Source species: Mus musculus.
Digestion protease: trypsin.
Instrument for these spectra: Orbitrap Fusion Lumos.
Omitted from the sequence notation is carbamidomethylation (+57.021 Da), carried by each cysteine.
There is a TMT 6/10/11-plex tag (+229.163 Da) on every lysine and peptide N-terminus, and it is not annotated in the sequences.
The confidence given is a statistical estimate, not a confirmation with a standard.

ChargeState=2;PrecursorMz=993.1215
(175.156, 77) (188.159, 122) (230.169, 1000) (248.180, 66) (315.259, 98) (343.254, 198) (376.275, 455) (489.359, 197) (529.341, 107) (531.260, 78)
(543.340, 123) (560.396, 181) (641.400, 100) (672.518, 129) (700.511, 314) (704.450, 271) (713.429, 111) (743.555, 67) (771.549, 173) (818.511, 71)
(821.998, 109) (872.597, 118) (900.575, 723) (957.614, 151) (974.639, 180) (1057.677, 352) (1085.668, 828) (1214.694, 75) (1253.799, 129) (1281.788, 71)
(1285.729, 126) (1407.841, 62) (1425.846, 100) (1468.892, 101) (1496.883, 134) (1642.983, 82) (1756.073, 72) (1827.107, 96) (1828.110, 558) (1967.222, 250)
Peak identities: tag ion = 230.169 | b6 = 1085.668 | y1 = 376.275 | a6 = 1057.677 | b2 = 700.511 | y5 = 704.450 | b1 = 343.254 | y2 = 489.359 | y3 = 560.396 | b3 = 771.549 | b5 = 957.614 | b11 = 1496.883 | a2 = 672.518 | a8 = 1253.799 | y11 = 1285.729 | b6(2+) = 543.340 | b10(2+) = 713.429 | y12(2+) = 821.998 | a11 = 1468.892 | b8(2+) = 641.400 | b10 = 1425.846 | a1 = 315.259 | y12 = 1642.983 | y10 = 1214.694 | b8 = 1281.788 | a3 = 743.555 | b10-18 = 1407.841
Leading candidate: LKAEGQPVGSALK, probability 90%; or LKAGEQPVGSALK, probability 10%
The peaks leave doubt about the order of one residue pair.
Mods: only the fixed ones | Intensity explained: 69% | Bonds covered: 9 of 12 | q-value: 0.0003 | Protein: Leucine-rich PPR motif-containing protein, mitochondrial (Lrpprc, Q6PB66)